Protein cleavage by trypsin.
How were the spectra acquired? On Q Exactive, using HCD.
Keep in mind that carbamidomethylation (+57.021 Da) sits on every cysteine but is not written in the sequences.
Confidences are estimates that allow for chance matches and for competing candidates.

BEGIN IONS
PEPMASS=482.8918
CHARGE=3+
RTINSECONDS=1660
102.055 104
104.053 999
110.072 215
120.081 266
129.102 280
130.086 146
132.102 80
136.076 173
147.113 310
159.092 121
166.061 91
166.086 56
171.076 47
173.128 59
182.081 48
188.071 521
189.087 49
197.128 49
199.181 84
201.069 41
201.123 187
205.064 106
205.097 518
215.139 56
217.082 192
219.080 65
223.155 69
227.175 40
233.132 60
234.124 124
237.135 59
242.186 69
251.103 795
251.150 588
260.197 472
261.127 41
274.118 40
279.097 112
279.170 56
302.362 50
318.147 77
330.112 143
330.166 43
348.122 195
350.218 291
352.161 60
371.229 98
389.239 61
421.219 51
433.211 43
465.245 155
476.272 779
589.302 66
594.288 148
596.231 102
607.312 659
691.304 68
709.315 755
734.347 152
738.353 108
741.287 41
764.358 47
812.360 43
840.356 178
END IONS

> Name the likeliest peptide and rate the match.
{"LHVDEDMMSEIK": "99%"}

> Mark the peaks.
102.055 [Imm-E]; 104.053 [Imm-M]; 110.072 [Imm-H]; 129.102 [y1-H2O]; 130.086 [y1-NH3]; 147.113 [y1]; 189.087 [int SE-CO]; 201.069 [int MS-H2O]; 217.082 [int SE]; 219.080 [int MS]; 223.155 [a2]; 237.135 [int HV]; 242.186 [y2-H2O]; 251.150 [b2]; 260.197 [y2]; 330.112 [int MSE-H2O]; 330.166 [int SEI]; 348.122 [int MSE]; 350.218 [b3]; 352.161 [int HVD]; 371.229 [y3-H2O]; 389.239 [y3]; 465.245 [b4]; 476.272 [y4]; 589.302 [y5-H2O]; 594.288 [b5]; 607.312 [y5]; 691.304 [b6-H2O]; 709.315 [b6]; 738.353 [y6]; 812.360 [a7]; 840.356 [b7]